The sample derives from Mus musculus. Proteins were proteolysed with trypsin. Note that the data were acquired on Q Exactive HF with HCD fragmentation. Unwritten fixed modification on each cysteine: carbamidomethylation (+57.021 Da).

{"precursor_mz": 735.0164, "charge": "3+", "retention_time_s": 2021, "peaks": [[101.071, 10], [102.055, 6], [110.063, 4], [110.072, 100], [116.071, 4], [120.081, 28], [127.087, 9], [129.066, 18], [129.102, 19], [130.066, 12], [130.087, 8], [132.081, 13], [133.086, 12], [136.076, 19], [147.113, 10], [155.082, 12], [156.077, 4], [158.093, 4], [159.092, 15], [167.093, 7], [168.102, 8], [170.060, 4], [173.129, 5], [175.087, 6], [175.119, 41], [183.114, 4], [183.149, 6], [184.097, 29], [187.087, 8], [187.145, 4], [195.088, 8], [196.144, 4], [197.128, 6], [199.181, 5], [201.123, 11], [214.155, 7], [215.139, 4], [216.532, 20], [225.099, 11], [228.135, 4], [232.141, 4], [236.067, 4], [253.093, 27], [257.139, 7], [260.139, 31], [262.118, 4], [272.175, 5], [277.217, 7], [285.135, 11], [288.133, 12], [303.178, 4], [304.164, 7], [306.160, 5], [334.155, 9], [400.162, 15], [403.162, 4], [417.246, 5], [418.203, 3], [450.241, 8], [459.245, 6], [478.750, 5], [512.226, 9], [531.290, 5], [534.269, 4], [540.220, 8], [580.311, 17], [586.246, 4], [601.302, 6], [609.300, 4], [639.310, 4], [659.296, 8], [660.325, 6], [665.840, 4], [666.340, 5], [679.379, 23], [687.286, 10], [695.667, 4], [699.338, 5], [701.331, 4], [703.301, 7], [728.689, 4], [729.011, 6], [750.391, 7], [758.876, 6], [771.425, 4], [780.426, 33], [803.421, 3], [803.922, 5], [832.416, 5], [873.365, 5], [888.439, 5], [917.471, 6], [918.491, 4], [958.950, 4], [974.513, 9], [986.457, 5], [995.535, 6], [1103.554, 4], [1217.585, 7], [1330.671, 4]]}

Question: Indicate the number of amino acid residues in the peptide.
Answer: The peptide has 17 residues.

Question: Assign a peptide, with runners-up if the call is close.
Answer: TWDHFWLNEGHTVYLER, 0.99

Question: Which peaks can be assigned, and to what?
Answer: 102.055 = Imm-E, 110.072 = Imm-H, 120.081 = Imm-F, 136.076 = Imm-Y, 158.093 = y1-NH3, 159.092 = Imm-W, 167.093 = GH-CO internal, 173.129 = TV-CO internal, 175.119 = y1, 183.114 = TV-H2O internal, 195.088 = GH internal, 201.123 = TV internal, 225.099 = DH-CO internal, 228.135 = LN internal, 253.093 = DH internal, 257.139 = HF-CO internal, 260.139 = a2, 285.135 = HF internal, 288.133 = b2, 304.164 = y2, 306.160 = FW-CO internal, 334.155 = FW internal, 400.162 = DHF internal, 403.162 = b3, 417.246 = y3, 450.241 = y7-H2O 2+, 459.245 = y7 2+, 478.750 = y8-H2O 2+, 512.226 = a4, 540.220 = b4, 580.311 = y4, 609.300 = y10 2+, 639.310 = y15 3+, 659.296 = a5, 665.840 = y11 2+, 666.340 = y11 2+ isotope, 679.379 = y5, 687.286 = b5, 701.331 = y16 3+, 703.301 = b11-H2O 2+, 729.011 = p-H2O 3+, 758.876 = y12 2+, 780.426 = y6, 832.416 = y13 2+, 873.365 = b6, 917.471 = y7, 974.513 = y8, 986.457 = b7, 1103.554 = y9, 1217.585 = y10, 1330.671 = y11